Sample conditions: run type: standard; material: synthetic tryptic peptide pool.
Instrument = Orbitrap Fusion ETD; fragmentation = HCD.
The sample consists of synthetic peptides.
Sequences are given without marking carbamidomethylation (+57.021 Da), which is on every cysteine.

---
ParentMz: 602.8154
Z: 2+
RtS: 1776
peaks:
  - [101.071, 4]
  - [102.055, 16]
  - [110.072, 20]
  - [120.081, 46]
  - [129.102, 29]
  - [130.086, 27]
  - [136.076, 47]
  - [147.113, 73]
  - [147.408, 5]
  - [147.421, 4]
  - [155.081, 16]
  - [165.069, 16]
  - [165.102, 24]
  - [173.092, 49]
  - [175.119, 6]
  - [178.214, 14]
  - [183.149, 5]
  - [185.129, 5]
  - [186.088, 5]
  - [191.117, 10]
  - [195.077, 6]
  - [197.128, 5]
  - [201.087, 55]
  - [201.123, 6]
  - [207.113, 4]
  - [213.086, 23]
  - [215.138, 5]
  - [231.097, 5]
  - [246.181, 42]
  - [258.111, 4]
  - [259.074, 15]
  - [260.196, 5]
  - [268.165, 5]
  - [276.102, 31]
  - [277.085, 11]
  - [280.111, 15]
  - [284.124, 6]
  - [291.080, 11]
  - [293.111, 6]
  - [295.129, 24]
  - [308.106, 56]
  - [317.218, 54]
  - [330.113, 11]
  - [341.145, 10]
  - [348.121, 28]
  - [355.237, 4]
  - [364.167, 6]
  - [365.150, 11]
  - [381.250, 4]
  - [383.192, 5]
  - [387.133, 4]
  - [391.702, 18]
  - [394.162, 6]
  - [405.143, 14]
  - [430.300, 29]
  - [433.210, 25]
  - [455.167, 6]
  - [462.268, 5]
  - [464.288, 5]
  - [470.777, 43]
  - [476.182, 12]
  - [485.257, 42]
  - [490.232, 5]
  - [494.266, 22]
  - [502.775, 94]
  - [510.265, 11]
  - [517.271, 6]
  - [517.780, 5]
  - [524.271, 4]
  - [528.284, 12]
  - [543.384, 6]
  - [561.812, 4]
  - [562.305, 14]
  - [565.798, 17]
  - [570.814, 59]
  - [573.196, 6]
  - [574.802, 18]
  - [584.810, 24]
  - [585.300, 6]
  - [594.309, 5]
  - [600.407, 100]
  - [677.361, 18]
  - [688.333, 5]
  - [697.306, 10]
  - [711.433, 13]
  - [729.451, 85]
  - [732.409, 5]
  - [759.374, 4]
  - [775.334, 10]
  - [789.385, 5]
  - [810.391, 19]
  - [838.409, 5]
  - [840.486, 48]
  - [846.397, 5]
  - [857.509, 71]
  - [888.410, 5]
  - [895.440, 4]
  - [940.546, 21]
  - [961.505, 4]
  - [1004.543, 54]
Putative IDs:
* AEM(ox)QEGLLAVK | 99%
Explained intensity: 61% | Bonds covered: 9 of 10 | Peptide ends: one end was not made by the enzyme | Residues the ladder does not order: A1-E2
Fragment annotation: 101.071 is imm. Q | 102.055 is imm. E | 129.102 is y1-H2O | 130.086 is y1-NH3 | 147.113 is y1 | 173.092 is a2 | 185.129 is int(LA) | 201.087 is b2 | 246.181 is y2 | 258.111 is int(QE) | 259.074 is int(EM(ox)-H2O) | 276.102 is int(M(ox)Q) | 277.085 is int(EM(ox)) | 284.124 is b3-CH4SO | 317.218 is y3 | 330.113 is b3-H2O | 348.121 is b3 | 355.237 is int(GLLA) | 387.133 is int(EM(ox)Q-H2O) | 405.143 is int(EM(ox)Q) | 430.300 is y4 | 470.777 is y9-CH4SO^2 | 476.182 is b4 | 494.266 is y9-NH3^2 | 502.775 is y9^2 | 543.384 is y5 | 570.814 is prec-CH4SO^2 | 594.309 is prec-NH3^2 | 600.407 is y6 | 711.433 is y7-H2O | 729.451 is y7 | 775.334 is b7 | 840.486 is y8-NH3 | 857.509 is y8 | 888.410 is b8 | 895.440 is b9-CH4SO | 940.546 is y9-CH4SO | 1004.543 is y9